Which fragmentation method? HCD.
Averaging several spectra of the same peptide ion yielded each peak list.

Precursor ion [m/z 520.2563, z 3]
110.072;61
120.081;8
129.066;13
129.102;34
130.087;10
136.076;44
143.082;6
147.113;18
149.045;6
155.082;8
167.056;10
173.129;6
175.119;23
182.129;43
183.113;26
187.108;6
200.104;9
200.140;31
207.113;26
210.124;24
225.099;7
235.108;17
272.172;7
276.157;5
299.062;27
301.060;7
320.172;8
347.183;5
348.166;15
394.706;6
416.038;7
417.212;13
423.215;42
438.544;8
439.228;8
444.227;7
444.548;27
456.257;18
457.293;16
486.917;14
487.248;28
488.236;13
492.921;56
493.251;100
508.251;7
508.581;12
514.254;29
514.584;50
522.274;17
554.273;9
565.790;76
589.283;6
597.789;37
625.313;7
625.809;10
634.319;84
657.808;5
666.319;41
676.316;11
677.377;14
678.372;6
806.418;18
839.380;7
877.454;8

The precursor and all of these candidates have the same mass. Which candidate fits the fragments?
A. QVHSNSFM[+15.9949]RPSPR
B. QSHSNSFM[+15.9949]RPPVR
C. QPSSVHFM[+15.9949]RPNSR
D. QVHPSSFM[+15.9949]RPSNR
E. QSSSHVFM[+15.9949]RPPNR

A
The number of matched b and y ions is 6 for A, 1 for B, 1 for C, 3 for D and 1 for E.

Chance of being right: 99%
Peak identities:
110.072	immonium H
120.081	immonium F
175.119	y1
200.140	a2
210.124	b2-H2O
272.172	y2
347.183	b3-H2O
348.166	b3-NH3
439.228	y4-NH3
444.548	y11(3+)
456.257	y4
488.236	internal M[+15.9949]RPS
514.254	parent-H2O(3+)
514.584	parent-NH3(3+)
522.274	y9-CH4SO(2+)
554.273	y9(2+)
565.790	y10-CH4SO(2+)
597.789	y10(2+)
634.319	y11-CH4SO(2+)
657.808	y11-NH3(2+)
666.319	y11(2+)